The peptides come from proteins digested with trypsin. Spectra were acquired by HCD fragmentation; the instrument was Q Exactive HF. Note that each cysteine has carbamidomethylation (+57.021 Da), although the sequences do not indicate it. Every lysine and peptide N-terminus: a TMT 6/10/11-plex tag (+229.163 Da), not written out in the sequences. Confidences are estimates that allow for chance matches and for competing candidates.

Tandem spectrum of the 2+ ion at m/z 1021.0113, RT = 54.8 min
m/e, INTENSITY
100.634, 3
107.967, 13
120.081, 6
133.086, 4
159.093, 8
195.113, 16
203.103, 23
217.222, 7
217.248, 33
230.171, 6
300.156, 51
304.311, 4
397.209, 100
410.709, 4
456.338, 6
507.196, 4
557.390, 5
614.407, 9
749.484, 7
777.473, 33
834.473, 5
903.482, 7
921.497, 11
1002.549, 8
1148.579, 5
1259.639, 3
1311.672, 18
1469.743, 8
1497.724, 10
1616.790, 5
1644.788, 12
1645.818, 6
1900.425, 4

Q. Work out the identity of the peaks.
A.
- 397.209: y4
- 300.156: y3
- 777.473: b5
- 203.103: y2
- 1311.672: b10
- 195.113: internal-PP
- 1644.788: b12
- 1497.724: b11
- 614.407: b4
- 159.093: immonium W
- 1469.743: a11
- 456.338: b2
- 230.171: cleaved tag
- 120.081: immonium F
- 557.390: b3

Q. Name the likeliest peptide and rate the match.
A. LLTGYPGCGYWFPPPS
Confidence in the match: 99%